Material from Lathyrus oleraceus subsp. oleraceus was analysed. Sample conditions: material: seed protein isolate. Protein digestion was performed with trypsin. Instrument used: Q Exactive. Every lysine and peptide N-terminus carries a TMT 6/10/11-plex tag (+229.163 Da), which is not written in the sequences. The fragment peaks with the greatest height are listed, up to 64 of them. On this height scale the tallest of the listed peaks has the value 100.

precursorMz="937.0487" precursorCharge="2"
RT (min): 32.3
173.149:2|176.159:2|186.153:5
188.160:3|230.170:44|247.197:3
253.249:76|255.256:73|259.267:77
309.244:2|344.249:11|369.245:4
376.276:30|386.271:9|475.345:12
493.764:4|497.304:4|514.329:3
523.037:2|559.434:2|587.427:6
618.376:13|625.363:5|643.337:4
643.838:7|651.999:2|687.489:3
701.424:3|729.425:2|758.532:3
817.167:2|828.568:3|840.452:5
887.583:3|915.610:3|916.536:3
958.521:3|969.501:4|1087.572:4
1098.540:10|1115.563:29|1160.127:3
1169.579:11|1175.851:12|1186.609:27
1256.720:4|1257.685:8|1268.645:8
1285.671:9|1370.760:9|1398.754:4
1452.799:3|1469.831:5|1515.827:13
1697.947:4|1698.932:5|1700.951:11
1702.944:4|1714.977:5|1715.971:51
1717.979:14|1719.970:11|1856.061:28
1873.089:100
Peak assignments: y1 +K 376.276 | y2 +V 475.345 | y4 +VI 687.489 | y5 +A 758.532 | y6 +E 887.583 | b1 +R 386.271 | b2 +Q 514.329 | b4 +QS 729.425 | b6++ +QE 493.764 | b7 +E 1115.563 | b8 +A 1186.609 | b9 +V 1285.671 | b9++ 643.337 | b10 +I 1398.754 | b2-NH3 497.304 | b3-NH3 625.363 | b5-NH3 840.452 | b6-NH3 969.501 | b7-NH3 1098.540 | b8-NH3 1169.579 | b9-NH3 1268.645 | a4 701.424 | a7 1087.572 | a10 1370.760 | p 1873.089 | cleaved tag 230.170
Top candidate: RQQSQEEAVIVK (confident)
Elemental formula: C75[13C]8H143N21[15N]2O25 | Mass error: -0.3 ppm | Explained intensity: 41% | Bonds covered: 9 of 11 | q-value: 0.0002 | From protein: Cupin type-1 domain-containing protein (KIW84_056028, A0A9D4X1R0) | Neutral mass: 1872.083 Da | Order taken from the database: Q3-S4, Q5-E6